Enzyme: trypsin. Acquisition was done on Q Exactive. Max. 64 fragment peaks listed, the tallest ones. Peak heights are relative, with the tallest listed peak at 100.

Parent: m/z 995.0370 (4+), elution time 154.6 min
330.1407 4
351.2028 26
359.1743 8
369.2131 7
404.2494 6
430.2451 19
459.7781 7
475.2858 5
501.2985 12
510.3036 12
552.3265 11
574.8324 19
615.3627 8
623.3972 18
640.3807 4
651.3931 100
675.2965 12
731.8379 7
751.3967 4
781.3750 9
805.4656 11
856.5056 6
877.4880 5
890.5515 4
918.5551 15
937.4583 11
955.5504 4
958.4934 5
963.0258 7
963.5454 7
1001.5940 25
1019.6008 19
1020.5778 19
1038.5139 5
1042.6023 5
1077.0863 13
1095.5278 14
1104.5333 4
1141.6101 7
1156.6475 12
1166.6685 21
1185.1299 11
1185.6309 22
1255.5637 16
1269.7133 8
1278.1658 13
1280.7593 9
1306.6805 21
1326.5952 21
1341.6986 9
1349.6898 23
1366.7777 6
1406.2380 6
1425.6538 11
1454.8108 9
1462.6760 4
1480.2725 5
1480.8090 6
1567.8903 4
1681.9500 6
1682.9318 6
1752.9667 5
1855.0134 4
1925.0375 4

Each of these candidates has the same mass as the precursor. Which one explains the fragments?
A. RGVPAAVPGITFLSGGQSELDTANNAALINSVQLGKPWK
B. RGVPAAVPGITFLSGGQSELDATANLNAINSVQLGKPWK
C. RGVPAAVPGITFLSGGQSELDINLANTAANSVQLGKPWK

RGVPAAVPGITFLSGGQSELDATANLNAINSVQLGKPWK, labeled B. Matches among the b and y ions: 25 for A, 28 for B and 23 for C.

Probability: 0.99
Peak labels:
b7: 651.39
b11-H2O: 1001.59
y26++: 1349.69
y22++ isotope: 1185.63
b12: 1166.67
b11: 1019.60
b12-H2O++: 574.83
y3: 430.25
a7: 623.40
b10: 918.56
y20++: 1077.09
y10: 1156.65
b11++: 510.30
b11-H2O++: 501.30
y22++: 1185.13
b9: 805.47
b6: 552.33
y13: 1454.81
y5: 615.36
y11: 1269.71
y18++: 963.03
internal PGIT: 369.21
b10++: 459.78
y21++: 1141.61
y27++: 1406.24
b16: 1480.81
y7: 856.51
b14: 1366.78
y15: 1681.95
y9: 1042.60
y16: 1752.97
internal SGGQ: 330.14
a10: 890.55
y18: 1925.04
y14: 1567.89
b13++: 640.38